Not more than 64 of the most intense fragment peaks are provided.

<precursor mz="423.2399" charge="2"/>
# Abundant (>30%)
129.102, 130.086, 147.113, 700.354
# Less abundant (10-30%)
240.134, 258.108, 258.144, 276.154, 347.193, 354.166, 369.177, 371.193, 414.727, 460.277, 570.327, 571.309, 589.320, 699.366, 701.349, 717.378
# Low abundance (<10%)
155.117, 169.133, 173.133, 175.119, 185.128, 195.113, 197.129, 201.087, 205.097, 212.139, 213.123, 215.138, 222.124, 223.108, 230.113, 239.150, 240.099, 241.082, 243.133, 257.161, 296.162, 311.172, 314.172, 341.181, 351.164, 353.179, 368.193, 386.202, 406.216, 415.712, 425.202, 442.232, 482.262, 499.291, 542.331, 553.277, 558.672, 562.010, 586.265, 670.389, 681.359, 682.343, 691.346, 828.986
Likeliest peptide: KQELAEK (confident, 99%)
PTMs: none
Molecular formula: C36H64N10O13
Mass error: -0.2 ppm
Intensity explained: 81%
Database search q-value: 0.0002
Protein: E3 ubiquitin-protein ligase TRIM21 (TRIM21, P19474)
Location: 149-155
Taxon: Homo sapiens
Residues whose order the peaks leave open: none
Ion assignments: 129.102 y1-18; 130.086 y1-17; 147.113 y1; 185.128 internal LA; 201.087 internal AE; 215.138 internal EL-28; 230.113 internal QE-28; 239.150 b2-18; 240.099 internal QE-18; 240.134 b2-17; 243.133 internal EL; 257.161 b2; 258.108 internal QE; 258.144 y2-18; 276.154 y2; 296.162 internal ELA-18; 314.172 internal ELA; 341.181 b6-18^2+; 347.193 y3; 353.179 internal QEL-18; 368.193 b3-18; 369.177 b3-17; 371.193 internal QEL; 386.202 b3; 414.727 prec-17^2+; 442.232 internal QELA; 460.277 y4; 482.262 b4-17; 499.291 b4; 542.331 a5; 570.327 b5; 571.309 y5-18; 589.320 y5; 681.359 b6-18; 682.343 b6-17; 699.366 b6; 700.354 y6-17; 717.378 y6

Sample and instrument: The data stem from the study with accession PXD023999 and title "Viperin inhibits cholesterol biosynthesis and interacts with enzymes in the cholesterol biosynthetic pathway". The biological material was derived from Homo sapiens. Sample conditions: strain: HEK293T; material: cells; genotype: 3x-FLAG-viperin overexpression; treatment: anti-FLAG pull-down; extract: anti-FLAG immunoprecipitation. Proteins were cut into peptides with trypsin. For these measurements the instrument was Orbitrap Fusion and fragmentation was done by HCD.